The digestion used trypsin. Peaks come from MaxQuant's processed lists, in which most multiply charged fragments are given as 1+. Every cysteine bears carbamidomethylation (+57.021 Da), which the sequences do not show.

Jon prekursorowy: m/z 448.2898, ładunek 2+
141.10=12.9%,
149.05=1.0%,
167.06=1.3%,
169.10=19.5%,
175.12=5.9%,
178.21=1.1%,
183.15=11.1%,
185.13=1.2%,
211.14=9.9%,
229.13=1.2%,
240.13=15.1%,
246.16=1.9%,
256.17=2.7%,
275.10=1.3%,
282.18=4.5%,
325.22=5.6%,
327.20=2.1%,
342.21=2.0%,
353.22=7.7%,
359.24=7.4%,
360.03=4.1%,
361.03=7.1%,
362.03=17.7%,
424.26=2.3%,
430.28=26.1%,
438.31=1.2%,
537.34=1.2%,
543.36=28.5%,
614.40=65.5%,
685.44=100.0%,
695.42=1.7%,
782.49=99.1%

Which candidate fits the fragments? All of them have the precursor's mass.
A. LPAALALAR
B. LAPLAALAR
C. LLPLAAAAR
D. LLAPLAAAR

A

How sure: firm, 99%
Peak annotations:
y1	175.12
y2	246.16
y3	359.24
y4	430.28
y5	543.36
y6	614.40
y7	685.44
y8	782.49
b2	211.14
b3	282.18
b4	353.22
b6	537.34
y2-17	229.13
y3-17	342.21
a2	183.15
a4	325.22
int. PA-28	141.10
int. PA	169.10
int. AL	185.13
int. PAA	240.13
int. AAL	256.17
int. AALA	327.20
int. PAALA	424.26